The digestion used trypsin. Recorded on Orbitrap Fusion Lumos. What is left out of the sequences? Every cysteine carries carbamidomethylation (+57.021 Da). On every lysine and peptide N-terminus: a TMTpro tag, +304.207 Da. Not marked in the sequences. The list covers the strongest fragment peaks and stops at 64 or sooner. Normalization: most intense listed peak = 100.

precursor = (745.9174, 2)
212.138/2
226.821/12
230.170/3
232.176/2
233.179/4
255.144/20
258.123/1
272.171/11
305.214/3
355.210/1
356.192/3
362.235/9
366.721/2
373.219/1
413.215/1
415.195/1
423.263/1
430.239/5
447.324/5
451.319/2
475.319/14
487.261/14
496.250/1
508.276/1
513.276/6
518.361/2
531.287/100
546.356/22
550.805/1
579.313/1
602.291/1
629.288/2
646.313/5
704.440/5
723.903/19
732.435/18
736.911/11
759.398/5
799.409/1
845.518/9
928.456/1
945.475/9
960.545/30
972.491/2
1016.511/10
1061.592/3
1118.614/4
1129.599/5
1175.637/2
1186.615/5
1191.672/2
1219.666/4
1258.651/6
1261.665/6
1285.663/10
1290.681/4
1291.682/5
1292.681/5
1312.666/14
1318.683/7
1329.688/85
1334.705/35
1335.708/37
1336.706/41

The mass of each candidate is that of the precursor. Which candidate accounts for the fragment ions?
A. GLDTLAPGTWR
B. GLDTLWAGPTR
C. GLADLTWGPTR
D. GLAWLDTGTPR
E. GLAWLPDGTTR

Choose D, GLAWLDTGTPR.

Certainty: 99%
Matched peaks: {"272.17": "y2", "373.22": "y3", "430.24": "y4", "531.29": "y5", "646.31": "y6", "759.40": "y7", "945.48": "y8", "1016.51": "y9", "1129.60": "y10", "362.24": "b1", "475.32": "b2", "546.36": "b3", "732.44": "b4", "845.52": "b5", "960.55": "b6", "1061.59": "b7", "1118.61": "b8", "1219.67": "b9", "255.14": "y2-NH3", "355.21": "y3-H2O", "356.19": "y3-NH3", "413.22": "y4-NH3", "513.28": "y5-H2O", "629.29": "y6-NH3", "928.46": "y8-NH3", "447.32": "a2", "518.36": "a3", "704.44": "a4", "1191.67": "a9", "736.91": "precursor-H2O++", "258.12": "AW internal", "415.20": "WLD internal", "305.21": "intact tag"}